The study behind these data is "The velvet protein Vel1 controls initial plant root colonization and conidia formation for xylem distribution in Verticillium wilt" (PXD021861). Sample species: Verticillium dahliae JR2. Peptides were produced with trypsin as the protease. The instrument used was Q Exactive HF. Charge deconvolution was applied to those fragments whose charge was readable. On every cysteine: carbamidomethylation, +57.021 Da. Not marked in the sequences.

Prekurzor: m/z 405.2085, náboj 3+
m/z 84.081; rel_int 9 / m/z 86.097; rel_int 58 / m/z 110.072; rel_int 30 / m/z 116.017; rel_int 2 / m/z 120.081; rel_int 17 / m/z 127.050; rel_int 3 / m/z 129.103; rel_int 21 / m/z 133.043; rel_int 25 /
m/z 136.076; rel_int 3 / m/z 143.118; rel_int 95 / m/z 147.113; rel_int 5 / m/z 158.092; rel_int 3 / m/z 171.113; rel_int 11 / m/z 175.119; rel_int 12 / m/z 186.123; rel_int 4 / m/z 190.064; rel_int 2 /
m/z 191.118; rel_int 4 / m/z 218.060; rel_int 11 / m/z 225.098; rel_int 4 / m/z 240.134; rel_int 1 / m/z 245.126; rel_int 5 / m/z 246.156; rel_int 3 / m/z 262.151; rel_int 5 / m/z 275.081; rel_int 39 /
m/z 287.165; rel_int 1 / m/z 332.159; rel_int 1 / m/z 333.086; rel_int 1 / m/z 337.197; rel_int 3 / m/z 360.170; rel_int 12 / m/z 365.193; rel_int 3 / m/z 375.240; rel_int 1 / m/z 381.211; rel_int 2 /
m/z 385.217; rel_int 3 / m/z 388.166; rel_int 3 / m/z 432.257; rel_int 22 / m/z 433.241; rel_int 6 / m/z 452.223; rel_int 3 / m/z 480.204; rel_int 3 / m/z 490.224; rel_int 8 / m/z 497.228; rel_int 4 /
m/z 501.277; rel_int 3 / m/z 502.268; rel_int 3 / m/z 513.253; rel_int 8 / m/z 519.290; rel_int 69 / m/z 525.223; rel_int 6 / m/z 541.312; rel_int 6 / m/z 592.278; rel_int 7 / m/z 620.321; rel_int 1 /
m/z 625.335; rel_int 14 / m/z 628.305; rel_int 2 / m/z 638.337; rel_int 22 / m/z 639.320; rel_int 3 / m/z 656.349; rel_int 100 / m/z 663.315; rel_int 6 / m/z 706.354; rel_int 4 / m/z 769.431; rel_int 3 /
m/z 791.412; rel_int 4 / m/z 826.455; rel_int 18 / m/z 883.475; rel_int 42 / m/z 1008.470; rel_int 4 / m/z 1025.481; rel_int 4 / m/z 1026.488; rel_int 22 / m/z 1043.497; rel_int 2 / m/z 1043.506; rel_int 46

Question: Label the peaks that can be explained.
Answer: imm. L/I (86.10); imm. H (110.07); imm. C(cam) (133.04); a2 (143.12); y1-NH3 (158.09); b2 (171.11); y1 (175.12); internal CG-CO (190.06); internal CG (218.06); internal HS (225.10); y2-NH3 (245.13); y2 (262.15); internal CGG (275.08); a4 (360.17); internal GGIH (365.19); y3 (375.24); y7^2 (385.22); b4 (388.17); y4 (432.26); y5-H2O (501.28); y5-NH3 (502.27); y10-H2O^2 (513.25); y5 (519.29); y6-H2O (638.34); y6-NH3 (639.32); y6 (656.35); y7 (769.43); y8 (826.46); y9 (883.48); y10-NH3 (1026.49); y10 (1043.51)

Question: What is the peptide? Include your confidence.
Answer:
#1 GLCGGIHSGLSR [very strong]

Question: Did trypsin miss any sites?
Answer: No missed sites.